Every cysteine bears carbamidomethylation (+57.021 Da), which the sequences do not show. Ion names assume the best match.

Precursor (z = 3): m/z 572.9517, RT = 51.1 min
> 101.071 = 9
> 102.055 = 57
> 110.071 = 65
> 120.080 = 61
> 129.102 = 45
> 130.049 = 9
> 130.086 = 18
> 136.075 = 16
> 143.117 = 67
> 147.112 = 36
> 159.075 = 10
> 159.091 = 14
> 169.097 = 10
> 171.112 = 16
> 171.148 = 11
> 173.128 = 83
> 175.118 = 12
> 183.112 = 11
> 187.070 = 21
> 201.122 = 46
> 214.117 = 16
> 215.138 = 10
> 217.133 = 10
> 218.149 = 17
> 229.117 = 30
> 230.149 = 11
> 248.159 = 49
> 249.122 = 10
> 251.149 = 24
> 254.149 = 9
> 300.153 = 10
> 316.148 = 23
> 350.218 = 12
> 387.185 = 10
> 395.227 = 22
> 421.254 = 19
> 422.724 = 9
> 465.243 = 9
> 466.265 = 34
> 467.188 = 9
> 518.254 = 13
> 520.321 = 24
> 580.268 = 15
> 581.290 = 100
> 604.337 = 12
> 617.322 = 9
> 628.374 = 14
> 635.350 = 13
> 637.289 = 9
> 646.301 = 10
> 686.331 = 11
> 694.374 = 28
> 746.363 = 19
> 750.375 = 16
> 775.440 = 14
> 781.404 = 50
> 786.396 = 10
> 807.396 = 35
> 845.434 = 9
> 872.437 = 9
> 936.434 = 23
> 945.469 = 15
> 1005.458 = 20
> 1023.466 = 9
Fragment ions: 581.290 y5; 173.128 SL-CO internal; 143.117 a2; 110.071 imm(H); 120.080 imm(F); 102.055 imm(E); 781.404 y7; 248.159 y2; 201.122 SL internal; 129.102 y1-H2O; 147.112 y1; 807.396 b8; 466.265 y4; 229.117 LD internal; 694.374 y6; 251.149 LH internal; 520.321 b5; 316.148 SLD internal; 936.434 b9; 395.227 y3; 187.070 GE internal; 1005.458 b10-H2O; 421.254 b4; 130.086 y1-NH3; 171.112 b2; 750.375 b7; 635.350 b6; 350.218 LHV internal; 183.112 SL-H2O internal; 230.149 y2-H2O; 387.185 GESL internal; 300.153 LDA internal; 159.075 GE-CO internal; 249.122 FT internal; 465.243 LHVD internal; 467.188 HVDD internal; 1023.466 b10
Plausible peptides:
  GILHVDDGESLDAFTK (very strong)
PTMs: none
Calculated mass: 1715.8366 Da
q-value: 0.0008
Neutral mass: 1715.833 Da
Order not fixed by the main ion series: G1-I2, L3-H4

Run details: The sample was sourced from Actinia fragacea. Sample details: extract: SDT buffer protein extract, trypsin digest. Digest: trypsin. Instrument = Q Exactive HF.